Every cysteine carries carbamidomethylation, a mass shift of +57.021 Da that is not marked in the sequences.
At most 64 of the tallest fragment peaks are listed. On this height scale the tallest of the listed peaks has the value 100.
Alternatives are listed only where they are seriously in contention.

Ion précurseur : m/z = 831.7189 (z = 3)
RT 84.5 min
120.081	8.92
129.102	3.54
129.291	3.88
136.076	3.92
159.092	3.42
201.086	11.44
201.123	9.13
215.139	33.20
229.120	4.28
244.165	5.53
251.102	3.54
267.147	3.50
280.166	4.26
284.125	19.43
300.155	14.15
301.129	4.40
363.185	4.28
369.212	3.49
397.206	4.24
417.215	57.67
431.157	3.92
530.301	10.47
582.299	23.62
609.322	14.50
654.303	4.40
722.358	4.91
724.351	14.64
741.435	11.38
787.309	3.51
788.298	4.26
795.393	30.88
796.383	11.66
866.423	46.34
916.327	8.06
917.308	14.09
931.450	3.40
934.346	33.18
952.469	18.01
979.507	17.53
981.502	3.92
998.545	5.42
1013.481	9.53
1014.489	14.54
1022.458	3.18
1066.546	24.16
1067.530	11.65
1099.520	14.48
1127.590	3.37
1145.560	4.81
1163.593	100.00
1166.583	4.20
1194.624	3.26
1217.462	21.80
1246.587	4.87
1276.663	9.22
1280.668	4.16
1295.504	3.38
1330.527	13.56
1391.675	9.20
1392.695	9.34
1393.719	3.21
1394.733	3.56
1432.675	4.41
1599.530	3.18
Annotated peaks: 363.19 y3, 609.32 y5, 724.35 y6, 795.39 y7, 866.42 y8, 979.51 y9, 1066.55 y10, 1163.59 y11, 582.30 y11(2+), 1276.66 y12, 201.09 b2, 300.16 b3, 787.31 b7, 934.35 b8, 1217.46 b11, 129.10 y1-H2O, 916.33 b8-H2O, 201.12 int. SL, 229.12 int. EV, 284.13 int. PAD, 369.21 int. PSLA, 397.21 int. PADL, 431.16 int. M(ox)PAD, 120.08 Imm-F
Proposed peptide: AEVENDEM(ox)PADLPSLAADFVESK
Probability correct: 99%
Modified residues: oxidation on M8 | Error: +3.4 ppm | Explained intensity: 56% | Cleavages seen: 13 of 22 | Protein: Albumin (ALB, P02768) | Location: 315-337 | Precursor neutral mass: 2492.135 Da

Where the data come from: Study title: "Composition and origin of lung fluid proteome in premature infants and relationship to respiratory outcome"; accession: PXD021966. Source species: Homo sapiens. Recorded for this sample: material: tracheal aspirate; clinical group: intubated premature infant with lung injury. Protease: trypsin. Mass spectrometer: Q Exactive. Fragmentation method: HCD.